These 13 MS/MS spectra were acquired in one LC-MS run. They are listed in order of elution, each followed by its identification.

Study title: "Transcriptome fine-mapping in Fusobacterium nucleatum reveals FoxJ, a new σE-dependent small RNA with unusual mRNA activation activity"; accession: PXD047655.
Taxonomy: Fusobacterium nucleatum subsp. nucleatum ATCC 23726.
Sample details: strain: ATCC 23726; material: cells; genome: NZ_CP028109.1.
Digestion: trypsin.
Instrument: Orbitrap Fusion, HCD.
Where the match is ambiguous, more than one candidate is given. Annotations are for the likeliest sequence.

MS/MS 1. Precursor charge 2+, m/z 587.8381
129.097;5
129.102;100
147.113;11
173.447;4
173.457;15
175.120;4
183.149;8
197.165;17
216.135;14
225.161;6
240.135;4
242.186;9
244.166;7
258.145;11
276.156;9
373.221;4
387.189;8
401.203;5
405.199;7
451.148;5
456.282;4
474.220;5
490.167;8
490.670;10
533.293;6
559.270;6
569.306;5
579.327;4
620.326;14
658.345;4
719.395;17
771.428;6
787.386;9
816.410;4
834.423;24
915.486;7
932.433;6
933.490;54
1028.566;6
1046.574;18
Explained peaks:
ion	m/z
y1-H2O+	129.102
y8+	933.490
y7+	834.423
y9+	1046.574
y6+	719.395
internal-SK	216.135
y5+	620.326
y1+	147.113
y2-H2O+	258.145
y2+	276.156
b2+	242.186
y3-H2O+	387.189
y3+	405.199
y8-H2O+	915.486
b2-NH3+	225.161
b9+	1028.566
y4+	533.293
internal-SKEE	474.220
internal-VDVS	401.203
precursor-NH3++	579.327
b4+	456.282
y7-H2O+	816.410
Plausible peptides:
1. KIVDVSKEEK, probability 99%

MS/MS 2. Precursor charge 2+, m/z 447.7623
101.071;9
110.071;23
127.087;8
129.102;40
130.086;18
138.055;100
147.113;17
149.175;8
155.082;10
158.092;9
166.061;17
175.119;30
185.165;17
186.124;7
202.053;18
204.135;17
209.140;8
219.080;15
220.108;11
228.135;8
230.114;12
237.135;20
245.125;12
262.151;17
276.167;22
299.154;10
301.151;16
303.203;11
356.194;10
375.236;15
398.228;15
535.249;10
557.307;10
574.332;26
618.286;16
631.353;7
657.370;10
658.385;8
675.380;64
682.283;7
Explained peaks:
ion	m/z
y1-H2O+	129.102
H immonium	110.071
b2+	237.135
y1-NH3+	130.086
y2+	204.135
y1+	147.113
y7++	398.228
y3+	303.203
Q immonium	101.071
y6+	658.385
a2+	209.140
y2-H2O+	186.124
Plausible peptides:
1. VHNLQVGK, probability 99%

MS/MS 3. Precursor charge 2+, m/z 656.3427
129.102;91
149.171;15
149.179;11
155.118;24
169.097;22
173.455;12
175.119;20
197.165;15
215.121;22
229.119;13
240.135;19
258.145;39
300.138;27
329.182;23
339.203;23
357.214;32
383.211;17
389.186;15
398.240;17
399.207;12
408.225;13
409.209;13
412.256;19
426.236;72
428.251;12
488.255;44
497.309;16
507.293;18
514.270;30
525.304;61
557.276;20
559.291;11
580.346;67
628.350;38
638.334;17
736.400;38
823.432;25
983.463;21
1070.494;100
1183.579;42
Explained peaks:
ion	m/z
y9+	1070.494
y10+	1183.579
y6+	736.400
y7+	823.432
y8+	983.463
y1+	175.119
Plausible peptides:
1. KLSC[Carbamidomethyl]SPTTVYR, probability 99%

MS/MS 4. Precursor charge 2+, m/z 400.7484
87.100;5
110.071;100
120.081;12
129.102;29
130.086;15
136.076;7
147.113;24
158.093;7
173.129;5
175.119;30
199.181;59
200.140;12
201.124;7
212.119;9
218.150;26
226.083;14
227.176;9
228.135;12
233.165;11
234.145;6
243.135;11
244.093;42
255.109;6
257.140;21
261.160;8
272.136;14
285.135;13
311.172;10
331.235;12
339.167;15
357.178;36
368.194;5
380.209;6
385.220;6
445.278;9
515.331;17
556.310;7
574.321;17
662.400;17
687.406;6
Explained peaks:
ion	m/z
a2+	199.181
internal-IEN	357.178
y1-H2O+	129.102
y2+	218.150
y1+	147.113
y5+	574.321
internal-IEN-H2O	339.167
y1-NH3+	130.086
y3+	331.235
y2-H2O+	200.140
y4+	445.278
b2+	227.176
y2-NH3+	201.124
y5-H2O+	556.310
y6+	687.406
Plausible peptides:
1. LIENLAK, probability 99%

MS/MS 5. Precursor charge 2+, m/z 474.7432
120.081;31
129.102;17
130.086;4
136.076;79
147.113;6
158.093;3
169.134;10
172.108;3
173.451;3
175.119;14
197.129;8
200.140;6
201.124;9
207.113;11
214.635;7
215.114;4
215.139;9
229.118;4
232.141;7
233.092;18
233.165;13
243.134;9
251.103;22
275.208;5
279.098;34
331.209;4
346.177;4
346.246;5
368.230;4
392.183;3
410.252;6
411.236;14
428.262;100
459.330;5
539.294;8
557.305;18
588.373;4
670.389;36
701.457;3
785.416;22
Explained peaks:
ion	m/z
y4+	428.262
Y immonium	136.076
y6+	670.389
b2+	279.098
a2+	251.103
y7+	785.416
y5+	557.305
y4-NH3+	411.236
y1+	175.119
internal-PV-CO	169.134
internal-DL-CO	201.124
internal-LE	243.134
internal-LE-CO	215.139
y5-H2O+	539.294
internal-PV	197.129
y2+	232.141
y4++	214.635
y4-H2O+	410.252
internal-DL	229.118
y2-NH3+	215.114
y3+	331.209
y1-NH3+	158.093
b3+	392.183
Plausible peptides:
1. YDLEPVGR, probability 99%
Another precursor seems to contribute: IFSGNSNLELAKK/3 at m/z 474.26, with y1+ 147.113, y2+ 275.208, y3+ 346.246, y4+ 459.330, y5+ 588.373, y6+ 701.457

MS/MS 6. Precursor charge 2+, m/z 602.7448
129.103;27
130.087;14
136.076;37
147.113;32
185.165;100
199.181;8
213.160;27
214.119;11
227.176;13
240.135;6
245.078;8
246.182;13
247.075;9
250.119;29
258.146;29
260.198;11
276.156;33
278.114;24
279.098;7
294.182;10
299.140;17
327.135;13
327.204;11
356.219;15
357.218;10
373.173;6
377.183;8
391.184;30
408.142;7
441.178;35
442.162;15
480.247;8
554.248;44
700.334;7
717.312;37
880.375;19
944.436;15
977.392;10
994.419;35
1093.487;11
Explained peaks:
ion	m/z
Y immonium	136.076
y1+	147.113
y1-H2O+	129.103
y1-NH3+	130.087
y2+	294.182
b2+	247.075
y4+	480.247
y6+	700.334
Plausible peptides:
1. MDEEGYGEFK, probability 90%

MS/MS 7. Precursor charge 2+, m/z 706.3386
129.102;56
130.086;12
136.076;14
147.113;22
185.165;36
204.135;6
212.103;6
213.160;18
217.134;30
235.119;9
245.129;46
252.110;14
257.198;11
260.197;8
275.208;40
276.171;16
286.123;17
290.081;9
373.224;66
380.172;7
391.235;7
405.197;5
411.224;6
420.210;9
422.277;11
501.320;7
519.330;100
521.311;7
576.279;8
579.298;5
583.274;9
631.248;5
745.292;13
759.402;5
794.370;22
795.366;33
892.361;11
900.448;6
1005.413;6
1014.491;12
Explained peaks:
ion	m/z
y1-H2O+	129.102
y1+	147.113
Y immonium	136.076
y1-NH3+	130.086
y8+	1014.491
y9++	576.279
y2+	260.197
y4+	521.311
b3-H2O+	380.172
y7+	900.448
b8+	1005.413
Plausible peptides:
1. YPHNYTDNFIK, probability 90%

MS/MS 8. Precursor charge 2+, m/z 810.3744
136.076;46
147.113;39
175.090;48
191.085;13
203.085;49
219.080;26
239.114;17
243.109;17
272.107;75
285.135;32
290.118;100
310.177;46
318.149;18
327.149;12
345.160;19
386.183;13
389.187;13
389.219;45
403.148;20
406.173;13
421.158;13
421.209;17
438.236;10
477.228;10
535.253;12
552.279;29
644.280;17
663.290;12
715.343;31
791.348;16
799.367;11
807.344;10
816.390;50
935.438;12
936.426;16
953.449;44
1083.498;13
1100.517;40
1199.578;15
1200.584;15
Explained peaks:
ion	m/z
b3+	290.118
b3-H2O+	272.107
y6+	816.390
b2+	203.085
a2+	175.090
y2+	310.177
Y immonium	136.076
y7+	953.449
y8+	1100.517
y1+	147.113
internal-FH	285.135
y5+	715.343
y4+	552.279
internal-SM	219.080
b4-H2O+	403.148
internal-SMV	318.149
y3-NH3+	421.209
internal-NQ	243.109
internal-HT	239.114
y7-NH3+	936.426
y9+ isotope	1200.584
y9+	1199.578
internal-FHT	386.183
y8-NH3+	1083.498
internal-SM-CO	191.085
b4+	421.158
internal-ASMV	389.187
internal-YNQ	406.173
y4-NH3+	535.253
y7-H2O+	935.438
y6-NH3+	799.367
y3+	438.236
y7++	477.228
Plausible peptides:
1. MASMVFHTYNQYK, probability 99%

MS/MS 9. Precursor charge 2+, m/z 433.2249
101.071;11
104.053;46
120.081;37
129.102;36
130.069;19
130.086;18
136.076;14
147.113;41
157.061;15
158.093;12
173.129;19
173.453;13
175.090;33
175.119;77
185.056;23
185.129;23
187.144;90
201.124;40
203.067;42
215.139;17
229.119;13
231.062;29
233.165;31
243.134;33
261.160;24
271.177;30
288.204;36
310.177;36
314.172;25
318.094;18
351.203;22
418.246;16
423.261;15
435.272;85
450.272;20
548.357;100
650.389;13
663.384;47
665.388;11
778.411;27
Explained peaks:
ion	m/z
y4+	548.357
y3+	435.272
y1+	175.119
y5+	663.384
b2+	203.067
internal-DL-CO	201.124
F immonium	120.081
y2+	288.204
internal-LF-CO	233.165
y2-NH3+	271.177
internal-DD	231.062
y6+	778.411
internal-LF	261.160
b2-H2O+	185.056
b3+	318.094
y3-NH3+	418.246
internal-DL	229.119
y1-NH3+	158.093
Plausible peptides:
1. SDDLFLR, probability 99%

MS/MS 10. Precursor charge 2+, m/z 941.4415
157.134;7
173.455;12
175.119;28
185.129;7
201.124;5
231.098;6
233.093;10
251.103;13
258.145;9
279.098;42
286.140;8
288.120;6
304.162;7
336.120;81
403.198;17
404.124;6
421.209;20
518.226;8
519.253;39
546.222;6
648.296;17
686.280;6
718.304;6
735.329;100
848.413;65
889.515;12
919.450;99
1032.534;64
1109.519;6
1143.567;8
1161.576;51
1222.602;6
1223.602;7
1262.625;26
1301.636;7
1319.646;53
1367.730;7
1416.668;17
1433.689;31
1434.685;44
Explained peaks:
ion	m/z
y6+	735.329
y8+	919.450
b3+	336.120
y7+	848.413
y9+	1032.534
y12+	1319.646
y10+	1161.576
y13+ isotope	1434.685
b2+	279.098
y4+	519.253
y13+	1433.689
y1+	175.119
y11+	1262.625
y5+	648.296
y13-NH3+	1416.668
a2+	251.103
y10-H2O+	1143.567
internal-DGL	286.140
internal-LA-CO	157.134
y12-H2O+	1301.636
y2+	304.162
internal-LA	185.129
b5-NH3+	546.222
internal-TE	231.098
internal-GTE	288.120
y6-NH3+	718.304
internal-IS	201.124
Plausible peptides:
1. YDGLNGTELAISESQER, probability 99%

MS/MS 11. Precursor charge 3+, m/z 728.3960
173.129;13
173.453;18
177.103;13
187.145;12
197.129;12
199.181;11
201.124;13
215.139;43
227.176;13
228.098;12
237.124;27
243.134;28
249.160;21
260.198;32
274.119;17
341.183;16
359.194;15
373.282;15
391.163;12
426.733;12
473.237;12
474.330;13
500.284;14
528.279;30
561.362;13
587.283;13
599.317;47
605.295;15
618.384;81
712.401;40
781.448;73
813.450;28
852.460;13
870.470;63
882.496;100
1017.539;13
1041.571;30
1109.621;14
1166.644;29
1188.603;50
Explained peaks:
ion	m/z
y8+	882.496
y6+	618.384
y7+	781.448
b9+	870.470
b13+	1188.603
b6+	599.317
internal-LT	215.139
b7+	712.401
y2+	260.198
b5+	528.279
y12+	1166.644
b8+	813.450
internal-GSTI	359.194
y3+	373.282
y11+	1109.621
a5+	500.284
y5+	561.362
b9-H2O+	852.460
internal-II	227.176
y4+	474.330
b10+	1017.539
b9-H2O++	426.733
y3++	187.145
internal-LT-H2O	197.129
internal-II-CO	199.181
Plausible peptides:
1. KGDNIALTGFGGGLTYGSTIIK, probability 99%

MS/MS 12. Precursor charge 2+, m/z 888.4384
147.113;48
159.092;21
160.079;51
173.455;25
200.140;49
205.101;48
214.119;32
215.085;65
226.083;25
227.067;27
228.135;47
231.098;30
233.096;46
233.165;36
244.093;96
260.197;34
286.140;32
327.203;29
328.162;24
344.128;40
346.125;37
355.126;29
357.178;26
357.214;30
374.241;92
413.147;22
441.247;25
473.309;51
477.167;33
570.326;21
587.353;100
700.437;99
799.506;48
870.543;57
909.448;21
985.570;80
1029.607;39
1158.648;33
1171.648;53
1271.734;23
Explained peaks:
ion	m/z
y5+	587.353
y6+	700.437
internal-DQ	244.093
y3+	374.241
y9+	985.570
b2-H2O+	215.085
y8+	870.543
y10+	1171.648
y4+	473.309
internal-IN-CO	200.140
y1+	147.113
y7+	799.506
a2+	205.101
internal-IN	228.135
b2+	233.096
b3-H2O+	344.128
internal-TED	346.125
y2+	260.197
b4+	477.167
internal-DAV	286.140
internal-NV	214.119
internal-TE	231.098
y3-NH3+	357.214
internal-VIN	327.203
internal-INVN	441.247
internal-NVN	328.162
W immonium	159.092
y5-NH3+	570.326
Plausible peptides:
1. MTEDQWDAVINVNLK, probability 99%

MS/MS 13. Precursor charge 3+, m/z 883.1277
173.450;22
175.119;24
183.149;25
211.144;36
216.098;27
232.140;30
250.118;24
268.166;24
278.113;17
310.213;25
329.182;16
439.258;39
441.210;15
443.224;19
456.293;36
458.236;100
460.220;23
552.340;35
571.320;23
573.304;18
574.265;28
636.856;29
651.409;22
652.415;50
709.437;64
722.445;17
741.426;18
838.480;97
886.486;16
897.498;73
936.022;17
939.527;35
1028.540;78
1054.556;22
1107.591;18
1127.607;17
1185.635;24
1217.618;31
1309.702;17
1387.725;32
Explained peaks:
ion	m/z
y12+	1387.725
y11++	636.856
y22++	1185.635
a2+	250.118
y1+	175.119
y20++	1107.591
b2+	278.113
y17++	936.022
y16++	886.486
Plausible peptides:
1. NYGVDDIVLLTGDLRQQAETIASR, probability 90%
Another precursor seems to contribute: NTLNMIPFTNIGLYDTPGLIPEGR/3 at m/z 882.79, with b2+ 216.098, y2+ 232.140, b3+ 329.182, b4+ 443.224, y4+ 458.236, y5+ 571.320, b5+ 574.265, y7+ 741.426, y8+ 838.480, y9+ 939.527, y10+ 1054.556, y11+ 1217.618